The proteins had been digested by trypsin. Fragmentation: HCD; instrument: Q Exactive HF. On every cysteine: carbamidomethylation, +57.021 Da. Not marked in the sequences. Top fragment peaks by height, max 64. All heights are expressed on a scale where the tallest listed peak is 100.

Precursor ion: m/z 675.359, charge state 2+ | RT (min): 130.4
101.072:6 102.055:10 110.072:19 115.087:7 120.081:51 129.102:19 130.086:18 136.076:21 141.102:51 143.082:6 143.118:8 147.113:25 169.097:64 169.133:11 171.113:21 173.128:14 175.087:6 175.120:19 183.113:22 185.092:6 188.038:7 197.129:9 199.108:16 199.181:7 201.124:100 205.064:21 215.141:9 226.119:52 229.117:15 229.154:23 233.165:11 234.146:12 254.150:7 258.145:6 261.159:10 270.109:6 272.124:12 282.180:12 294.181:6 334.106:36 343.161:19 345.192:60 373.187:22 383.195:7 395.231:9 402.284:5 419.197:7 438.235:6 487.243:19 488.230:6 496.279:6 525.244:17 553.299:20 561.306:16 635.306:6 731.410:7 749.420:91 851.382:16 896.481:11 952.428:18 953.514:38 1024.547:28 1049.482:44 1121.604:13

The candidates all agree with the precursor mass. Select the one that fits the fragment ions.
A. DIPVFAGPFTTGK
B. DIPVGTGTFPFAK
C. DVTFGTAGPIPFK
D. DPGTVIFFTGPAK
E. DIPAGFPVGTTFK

Answer E: DIPAGFPVGTTFK.

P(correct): 0.99
Annotation: [(201.124, "a_2"), (749.420, "y_7"), (226.119, "internal PAG"), (120.081, "imm F"), (953.514, "y_9"), (1024.547, "y_10"), (147.113, "y_1"), (373.187, "internal PAGF"), (553.299, "y_5"), (129.102, "y_1-H2O"), (130.086, "y_1-NH3"), (561.306, "y_11²⁺"), (229.117, "b_2"), (1121.604, "y_11"), (282.180, "internal IPA"), (896.481, "y_8"), (395.231, "y_3"), (731.410, "y_7-H2O"), (254.150, "internal PVG"), (294.181, "y_2"), (496.279, "y_4"), (258.145, "internal VGT")]